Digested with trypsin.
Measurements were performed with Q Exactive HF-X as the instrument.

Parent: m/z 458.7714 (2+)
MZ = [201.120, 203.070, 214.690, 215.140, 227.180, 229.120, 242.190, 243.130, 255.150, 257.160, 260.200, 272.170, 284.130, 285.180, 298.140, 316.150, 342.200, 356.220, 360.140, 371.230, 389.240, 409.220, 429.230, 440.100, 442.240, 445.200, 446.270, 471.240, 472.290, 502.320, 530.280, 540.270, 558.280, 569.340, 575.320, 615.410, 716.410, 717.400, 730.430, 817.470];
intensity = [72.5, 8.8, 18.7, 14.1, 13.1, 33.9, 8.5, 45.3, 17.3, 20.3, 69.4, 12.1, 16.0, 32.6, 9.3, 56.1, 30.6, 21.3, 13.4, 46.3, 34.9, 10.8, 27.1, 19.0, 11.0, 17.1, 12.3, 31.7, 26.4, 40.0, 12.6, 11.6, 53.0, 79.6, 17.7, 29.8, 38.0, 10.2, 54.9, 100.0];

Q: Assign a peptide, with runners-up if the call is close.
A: VSDIIEIK
Estimated confidence: 99%

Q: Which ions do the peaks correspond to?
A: 260.200 y2, 298.140 internal-SDI-H2O, 316.150 internal-SDI, 356.220 internal-IIE, 371.230 y3-H2O, 389.240 y3, 502.320 y4, 615.410 y5, 730.430 y6, 817.470 y7

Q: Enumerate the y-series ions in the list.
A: y2, y3, y4, y5, y6 and y7.

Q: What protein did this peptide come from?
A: Electron transfer flavoprotein subunit alpha, mitochondrial (Etfa, P13803), residues 132 to 139.